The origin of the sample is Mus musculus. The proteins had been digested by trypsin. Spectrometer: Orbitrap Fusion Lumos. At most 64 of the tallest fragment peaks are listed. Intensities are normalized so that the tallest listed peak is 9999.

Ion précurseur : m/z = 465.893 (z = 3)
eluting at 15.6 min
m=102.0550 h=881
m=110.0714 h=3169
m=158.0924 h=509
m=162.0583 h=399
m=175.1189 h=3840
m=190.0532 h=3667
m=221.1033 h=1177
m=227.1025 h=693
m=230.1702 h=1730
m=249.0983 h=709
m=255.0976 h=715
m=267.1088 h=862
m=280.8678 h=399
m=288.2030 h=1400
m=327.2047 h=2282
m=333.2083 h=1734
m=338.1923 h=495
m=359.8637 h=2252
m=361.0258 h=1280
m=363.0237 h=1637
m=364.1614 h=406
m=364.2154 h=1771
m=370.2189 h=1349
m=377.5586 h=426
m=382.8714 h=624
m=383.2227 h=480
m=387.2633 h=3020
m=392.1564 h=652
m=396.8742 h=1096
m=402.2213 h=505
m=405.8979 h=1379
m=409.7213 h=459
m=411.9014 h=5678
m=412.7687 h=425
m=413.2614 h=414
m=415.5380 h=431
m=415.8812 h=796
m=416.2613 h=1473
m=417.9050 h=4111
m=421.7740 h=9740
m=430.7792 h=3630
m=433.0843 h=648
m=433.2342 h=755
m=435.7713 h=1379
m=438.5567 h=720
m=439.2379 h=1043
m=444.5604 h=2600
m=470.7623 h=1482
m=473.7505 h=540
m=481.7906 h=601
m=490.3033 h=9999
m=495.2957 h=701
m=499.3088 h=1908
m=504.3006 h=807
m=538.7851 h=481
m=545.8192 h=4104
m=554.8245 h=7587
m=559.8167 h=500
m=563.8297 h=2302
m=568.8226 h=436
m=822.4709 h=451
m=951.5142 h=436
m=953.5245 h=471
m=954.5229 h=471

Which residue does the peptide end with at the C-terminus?
That is arginine (R).

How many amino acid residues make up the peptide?
Peptide length = 8 residues.

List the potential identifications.
(+42.01)-M(+15.99)EHS(+79.97)K(+229.16)QIR
ID confidence: 0.99

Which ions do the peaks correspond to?
102.0550 [Imm-E]; 110.0714 [Imm-H]; 158.0924 [y1-NH3]; 162.0583 [a1]; 175.1189 [y1]; 190.0532 [b1]; 230.1702 [tag ion]; 249.0983 [int. EH-H2O]; 255.0976 [b2-CH4SO]; 267.1088 [int. EH]; 288.2030 [y2]; 359.8637 [y6^3]; 387.2633 [y4^2]; 392.1564 [b3-CH4SO]; 416.2613 [y3]; 421.7740 [y5-H3PO4^2]; 433.2342 [parent-H3PO4^3]; 444.5604 [parent-CH4SO^3]; 470.7623 [y5^2]; 490.3033 [y6-H3PO4^2]; 554.8245 [y7-H3PO4^2]